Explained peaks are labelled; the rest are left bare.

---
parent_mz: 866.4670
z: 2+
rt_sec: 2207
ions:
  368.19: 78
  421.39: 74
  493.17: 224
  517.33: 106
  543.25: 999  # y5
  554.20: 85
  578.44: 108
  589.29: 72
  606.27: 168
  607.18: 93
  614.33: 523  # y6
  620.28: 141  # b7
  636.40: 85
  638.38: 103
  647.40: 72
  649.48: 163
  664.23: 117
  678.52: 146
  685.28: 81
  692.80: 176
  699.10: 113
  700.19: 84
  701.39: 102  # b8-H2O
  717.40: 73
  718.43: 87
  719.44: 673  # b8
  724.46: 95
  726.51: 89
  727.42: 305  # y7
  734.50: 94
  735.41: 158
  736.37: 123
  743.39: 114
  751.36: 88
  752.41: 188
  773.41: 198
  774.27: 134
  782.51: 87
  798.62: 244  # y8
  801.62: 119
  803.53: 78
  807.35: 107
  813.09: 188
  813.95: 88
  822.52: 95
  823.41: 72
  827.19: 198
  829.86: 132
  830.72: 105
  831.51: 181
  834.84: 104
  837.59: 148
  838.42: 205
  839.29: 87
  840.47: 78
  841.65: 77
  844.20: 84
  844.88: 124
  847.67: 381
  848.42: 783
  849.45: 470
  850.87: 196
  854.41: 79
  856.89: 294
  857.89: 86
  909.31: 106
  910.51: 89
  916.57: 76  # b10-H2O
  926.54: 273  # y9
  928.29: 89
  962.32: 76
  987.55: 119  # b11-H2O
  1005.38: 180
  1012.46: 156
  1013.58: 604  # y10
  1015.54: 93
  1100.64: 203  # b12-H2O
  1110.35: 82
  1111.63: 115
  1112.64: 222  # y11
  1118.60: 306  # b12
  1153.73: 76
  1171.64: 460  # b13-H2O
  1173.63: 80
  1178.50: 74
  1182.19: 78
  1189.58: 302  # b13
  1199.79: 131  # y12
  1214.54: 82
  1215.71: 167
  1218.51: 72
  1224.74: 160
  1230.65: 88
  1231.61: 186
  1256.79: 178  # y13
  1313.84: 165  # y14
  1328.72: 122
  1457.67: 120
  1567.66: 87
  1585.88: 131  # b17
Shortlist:
1) LFSAGGSVSQALAPEAVK	99%
Mods: none | Chemical formula: C77H126N20O25 | Calculated mass: 1730.9203 Da | Taxon: Bacillus subtilis | Peptide ends: one end was not made by the enzyme | Order not shown by the fragments: L1-A4, P14-V17

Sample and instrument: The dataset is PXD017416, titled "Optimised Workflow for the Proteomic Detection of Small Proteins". organism=Bacillus subtilis subsp. subtilis str. 168. Conditions of this sample: strain: 168 trp+; material: cells (intracellular proteins); extract: Lys-C digest; method: LTQ Orbitrap Elite, CID. Fragmentation = CID. Fragments were measured at unit resolution, so match them within 0.5 m/z.